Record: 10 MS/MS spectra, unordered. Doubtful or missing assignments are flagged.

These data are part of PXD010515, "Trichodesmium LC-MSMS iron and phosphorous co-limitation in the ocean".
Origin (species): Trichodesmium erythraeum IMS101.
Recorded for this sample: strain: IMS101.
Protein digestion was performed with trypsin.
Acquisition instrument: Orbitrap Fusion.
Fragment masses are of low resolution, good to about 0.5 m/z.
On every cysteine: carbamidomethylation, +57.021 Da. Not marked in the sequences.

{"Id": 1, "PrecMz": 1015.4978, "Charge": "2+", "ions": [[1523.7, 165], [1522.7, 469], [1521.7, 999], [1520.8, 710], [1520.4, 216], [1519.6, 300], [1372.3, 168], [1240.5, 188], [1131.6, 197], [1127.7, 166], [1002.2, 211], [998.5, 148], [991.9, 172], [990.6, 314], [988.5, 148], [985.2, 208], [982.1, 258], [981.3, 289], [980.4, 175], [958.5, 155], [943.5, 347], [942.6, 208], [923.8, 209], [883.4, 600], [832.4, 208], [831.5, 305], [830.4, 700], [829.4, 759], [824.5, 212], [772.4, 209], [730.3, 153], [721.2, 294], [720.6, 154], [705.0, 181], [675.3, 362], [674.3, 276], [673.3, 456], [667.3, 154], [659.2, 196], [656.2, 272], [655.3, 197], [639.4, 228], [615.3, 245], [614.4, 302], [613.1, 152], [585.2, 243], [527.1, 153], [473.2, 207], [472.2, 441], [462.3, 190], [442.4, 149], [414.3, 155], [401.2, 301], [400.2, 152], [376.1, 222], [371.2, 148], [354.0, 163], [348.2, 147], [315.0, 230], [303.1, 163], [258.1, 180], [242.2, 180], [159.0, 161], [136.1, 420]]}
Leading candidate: unidentified
Precursor neutral mass: 2028.981 Da

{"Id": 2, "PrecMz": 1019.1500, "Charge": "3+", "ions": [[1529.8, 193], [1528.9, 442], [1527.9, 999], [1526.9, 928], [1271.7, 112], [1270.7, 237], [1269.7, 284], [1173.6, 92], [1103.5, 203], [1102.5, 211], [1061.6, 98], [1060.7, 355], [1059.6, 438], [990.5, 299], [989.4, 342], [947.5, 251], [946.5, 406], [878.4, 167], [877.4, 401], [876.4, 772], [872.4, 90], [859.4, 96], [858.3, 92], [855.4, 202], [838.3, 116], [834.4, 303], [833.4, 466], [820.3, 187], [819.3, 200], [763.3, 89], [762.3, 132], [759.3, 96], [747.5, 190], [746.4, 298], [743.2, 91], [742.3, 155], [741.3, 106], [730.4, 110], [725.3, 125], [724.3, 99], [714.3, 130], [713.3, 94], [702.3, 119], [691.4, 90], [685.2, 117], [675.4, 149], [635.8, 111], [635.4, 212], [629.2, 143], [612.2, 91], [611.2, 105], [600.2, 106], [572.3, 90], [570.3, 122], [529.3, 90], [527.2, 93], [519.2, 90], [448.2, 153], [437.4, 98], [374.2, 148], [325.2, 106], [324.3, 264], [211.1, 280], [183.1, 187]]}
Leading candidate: no confident match
Precursor neutral mass: 3054.428 Da

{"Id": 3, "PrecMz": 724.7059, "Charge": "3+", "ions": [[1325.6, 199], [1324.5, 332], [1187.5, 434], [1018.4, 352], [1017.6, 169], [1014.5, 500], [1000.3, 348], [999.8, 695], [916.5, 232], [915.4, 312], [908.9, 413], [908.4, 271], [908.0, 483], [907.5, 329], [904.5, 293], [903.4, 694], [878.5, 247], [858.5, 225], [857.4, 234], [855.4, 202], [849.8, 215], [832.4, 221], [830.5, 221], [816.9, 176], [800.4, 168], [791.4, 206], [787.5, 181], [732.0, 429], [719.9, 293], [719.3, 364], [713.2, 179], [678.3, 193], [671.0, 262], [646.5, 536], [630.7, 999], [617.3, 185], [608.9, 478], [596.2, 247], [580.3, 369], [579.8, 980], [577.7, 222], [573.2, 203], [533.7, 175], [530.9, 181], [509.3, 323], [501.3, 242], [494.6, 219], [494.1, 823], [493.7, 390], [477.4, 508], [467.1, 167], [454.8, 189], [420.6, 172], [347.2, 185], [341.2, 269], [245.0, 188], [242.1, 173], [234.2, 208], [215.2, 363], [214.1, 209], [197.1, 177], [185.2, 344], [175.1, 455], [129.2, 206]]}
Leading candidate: GAIVSTVDRDGDRQEVLADR
Probability: 0.90
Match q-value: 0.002
Protein: Carboxyl-terminal-processing protease (Tery_2406, Q112F0)
Taxon: Trichodesmium erythraeum
Precursor neutral mass: 2171.096 Da
Fragment matches: 129.2 (b2), 175.1 (y1), 214.1 (a3), 242.1 (b3), 341.2 (b4), 477.4 (y12^3), 493.7 (y8^2), 501.3 (a6), 573.2 (y5), 579.8 (y10^2), 791.4 (b15-H2O^2), 800.4 (b15^2), 830.5 (y7), 849.8 (b16^2), 999.8 (b19^2), 1014.5 (b10)

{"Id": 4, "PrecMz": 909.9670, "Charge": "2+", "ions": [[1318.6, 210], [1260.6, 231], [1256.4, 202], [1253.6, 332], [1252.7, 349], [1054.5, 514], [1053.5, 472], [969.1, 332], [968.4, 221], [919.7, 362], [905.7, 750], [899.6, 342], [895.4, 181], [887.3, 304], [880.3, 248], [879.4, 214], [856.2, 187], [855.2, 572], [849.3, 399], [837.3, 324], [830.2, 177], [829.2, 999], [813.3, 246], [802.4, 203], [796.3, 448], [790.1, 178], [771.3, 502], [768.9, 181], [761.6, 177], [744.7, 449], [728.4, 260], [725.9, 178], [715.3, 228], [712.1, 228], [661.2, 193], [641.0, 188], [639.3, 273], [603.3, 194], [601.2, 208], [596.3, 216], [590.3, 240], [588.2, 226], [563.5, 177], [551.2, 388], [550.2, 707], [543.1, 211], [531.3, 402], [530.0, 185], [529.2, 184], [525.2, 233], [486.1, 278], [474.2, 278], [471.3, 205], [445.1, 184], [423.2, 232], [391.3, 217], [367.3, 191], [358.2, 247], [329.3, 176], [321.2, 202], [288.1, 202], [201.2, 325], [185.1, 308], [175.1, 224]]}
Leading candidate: none found
Precursor neutral mass: 1817.919 Da

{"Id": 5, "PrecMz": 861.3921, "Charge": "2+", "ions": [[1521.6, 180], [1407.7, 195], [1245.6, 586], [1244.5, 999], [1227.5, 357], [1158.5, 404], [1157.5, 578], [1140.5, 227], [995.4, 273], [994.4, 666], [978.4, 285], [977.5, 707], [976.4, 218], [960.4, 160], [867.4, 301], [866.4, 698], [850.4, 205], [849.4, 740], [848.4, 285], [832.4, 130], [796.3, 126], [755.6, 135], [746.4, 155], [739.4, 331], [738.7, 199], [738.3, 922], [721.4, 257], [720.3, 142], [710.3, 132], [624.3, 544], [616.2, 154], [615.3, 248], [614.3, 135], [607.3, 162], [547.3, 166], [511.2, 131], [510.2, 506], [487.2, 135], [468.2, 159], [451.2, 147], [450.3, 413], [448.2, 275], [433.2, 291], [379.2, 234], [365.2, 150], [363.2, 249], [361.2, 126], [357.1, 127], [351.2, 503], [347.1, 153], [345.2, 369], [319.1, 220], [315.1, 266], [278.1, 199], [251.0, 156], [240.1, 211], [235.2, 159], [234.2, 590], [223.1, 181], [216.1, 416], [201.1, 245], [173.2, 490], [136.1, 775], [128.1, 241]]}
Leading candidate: no confident match
Precursor neutral mass: 1720.770 Da

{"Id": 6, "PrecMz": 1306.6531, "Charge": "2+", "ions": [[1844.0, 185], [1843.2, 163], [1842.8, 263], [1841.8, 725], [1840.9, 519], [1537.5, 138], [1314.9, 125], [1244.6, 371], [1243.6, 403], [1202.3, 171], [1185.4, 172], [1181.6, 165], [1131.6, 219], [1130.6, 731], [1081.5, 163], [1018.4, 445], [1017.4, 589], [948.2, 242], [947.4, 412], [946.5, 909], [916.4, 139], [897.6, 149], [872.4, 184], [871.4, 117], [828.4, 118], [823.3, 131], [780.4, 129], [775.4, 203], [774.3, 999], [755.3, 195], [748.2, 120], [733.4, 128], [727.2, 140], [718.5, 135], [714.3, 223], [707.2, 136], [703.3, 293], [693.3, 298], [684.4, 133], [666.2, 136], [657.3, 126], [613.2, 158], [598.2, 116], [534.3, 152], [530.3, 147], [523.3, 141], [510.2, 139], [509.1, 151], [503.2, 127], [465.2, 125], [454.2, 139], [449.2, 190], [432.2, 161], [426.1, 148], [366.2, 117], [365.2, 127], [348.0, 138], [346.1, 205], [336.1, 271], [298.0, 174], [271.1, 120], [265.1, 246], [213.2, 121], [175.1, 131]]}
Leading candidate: no reliable match
Precursor neutral mass: 2611.292 Da

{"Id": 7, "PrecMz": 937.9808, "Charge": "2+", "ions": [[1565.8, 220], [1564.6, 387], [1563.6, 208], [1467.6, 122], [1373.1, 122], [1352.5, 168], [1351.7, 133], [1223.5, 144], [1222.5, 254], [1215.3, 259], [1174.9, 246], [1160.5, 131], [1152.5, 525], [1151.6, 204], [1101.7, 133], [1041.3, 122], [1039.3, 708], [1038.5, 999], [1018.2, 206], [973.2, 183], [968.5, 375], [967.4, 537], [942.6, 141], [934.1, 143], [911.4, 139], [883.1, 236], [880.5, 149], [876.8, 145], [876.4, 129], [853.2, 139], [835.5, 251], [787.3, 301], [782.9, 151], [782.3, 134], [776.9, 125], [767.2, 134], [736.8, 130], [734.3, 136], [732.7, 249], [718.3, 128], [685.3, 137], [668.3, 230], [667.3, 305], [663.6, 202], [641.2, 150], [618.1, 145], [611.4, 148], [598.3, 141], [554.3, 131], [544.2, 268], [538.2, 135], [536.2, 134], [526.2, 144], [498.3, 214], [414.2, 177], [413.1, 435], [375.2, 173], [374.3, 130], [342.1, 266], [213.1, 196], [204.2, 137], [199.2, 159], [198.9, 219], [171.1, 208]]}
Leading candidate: unknown
Precursor neutral mass: 1873.947 Da

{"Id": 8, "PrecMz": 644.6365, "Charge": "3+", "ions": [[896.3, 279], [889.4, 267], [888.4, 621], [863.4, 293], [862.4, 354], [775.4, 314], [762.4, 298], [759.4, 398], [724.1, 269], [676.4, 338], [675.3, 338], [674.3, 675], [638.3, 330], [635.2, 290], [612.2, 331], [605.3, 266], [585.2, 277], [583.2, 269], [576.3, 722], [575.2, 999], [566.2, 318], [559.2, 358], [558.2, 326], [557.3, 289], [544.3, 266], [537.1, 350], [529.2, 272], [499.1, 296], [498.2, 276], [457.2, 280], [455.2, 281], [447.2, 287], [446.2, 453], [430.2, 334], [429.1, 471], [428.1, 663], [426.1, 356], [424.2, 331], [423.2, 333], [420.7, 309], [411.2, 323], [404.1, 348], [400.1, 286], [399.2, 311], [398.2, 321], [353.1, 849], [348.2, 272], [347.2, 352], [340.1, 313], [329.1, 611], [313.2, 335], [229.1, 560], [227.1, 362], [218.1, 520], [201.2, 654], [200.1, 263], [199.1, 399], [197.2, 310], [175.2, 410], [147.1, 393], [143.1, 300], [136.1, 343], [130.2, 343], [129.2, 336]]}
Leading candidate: no confident match
Precursor neutral mass: 1930.888 Da

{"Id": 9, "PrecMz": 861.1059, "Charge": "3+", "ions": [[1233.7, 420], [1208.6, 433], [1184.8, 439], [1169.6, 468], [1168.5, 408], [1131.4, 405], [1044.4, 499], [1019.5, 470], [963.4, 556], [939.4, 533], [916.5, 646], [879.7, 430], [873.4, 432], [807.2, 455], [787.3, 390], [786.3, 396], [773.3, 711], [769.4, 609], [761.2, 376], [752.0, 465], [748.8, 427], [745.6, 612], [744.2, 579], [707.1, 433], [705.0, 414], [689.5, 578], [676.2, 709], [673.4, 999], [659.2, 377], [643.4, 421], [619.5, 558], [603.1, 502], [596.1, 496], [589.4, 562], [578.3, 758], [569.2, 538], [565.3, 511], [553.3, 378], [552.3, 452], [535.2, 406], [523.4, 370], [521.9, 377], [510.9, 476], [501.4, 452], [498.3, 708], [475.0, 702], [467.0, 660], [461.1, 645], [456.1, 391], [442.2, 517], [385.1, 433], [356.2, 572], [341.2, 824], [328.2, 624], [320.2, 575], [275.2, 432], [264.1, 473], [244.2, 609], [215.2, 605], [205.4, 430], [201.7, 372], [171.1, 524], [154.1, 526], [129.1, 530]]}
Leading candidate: unassigned
Precursor neutral mass: 2580.296 Da

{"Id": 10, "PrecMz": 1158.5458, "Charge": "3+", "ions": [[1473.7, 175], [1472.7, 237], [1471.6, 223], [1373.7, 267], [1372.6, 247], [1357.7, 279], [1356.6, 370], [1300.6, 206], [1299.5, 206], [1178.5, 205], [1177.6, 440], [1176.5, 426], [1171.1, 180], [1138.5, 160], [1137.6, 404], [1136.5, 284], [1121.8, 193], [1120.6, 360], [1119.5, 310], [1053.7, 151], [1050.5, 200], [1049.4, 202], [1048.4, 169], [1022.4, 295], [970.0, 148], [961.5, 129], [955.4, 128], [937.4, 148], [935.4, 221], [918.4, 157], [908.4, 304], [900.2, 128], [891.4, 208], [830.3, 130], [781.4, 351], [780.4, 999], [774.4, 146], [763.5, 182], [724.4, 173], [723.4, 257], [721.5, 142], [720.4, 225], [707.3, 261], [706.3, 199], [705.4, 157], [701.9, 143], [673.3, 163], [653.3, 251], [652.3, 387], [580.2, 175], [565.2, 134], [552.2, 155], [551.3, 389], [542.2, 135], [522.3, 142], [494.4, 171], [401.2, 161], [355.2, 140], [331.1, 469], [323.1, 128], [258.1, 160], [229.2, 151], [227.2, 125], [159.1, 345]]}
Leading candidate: no confident match
Precursor neutral mass: 3472.616 Da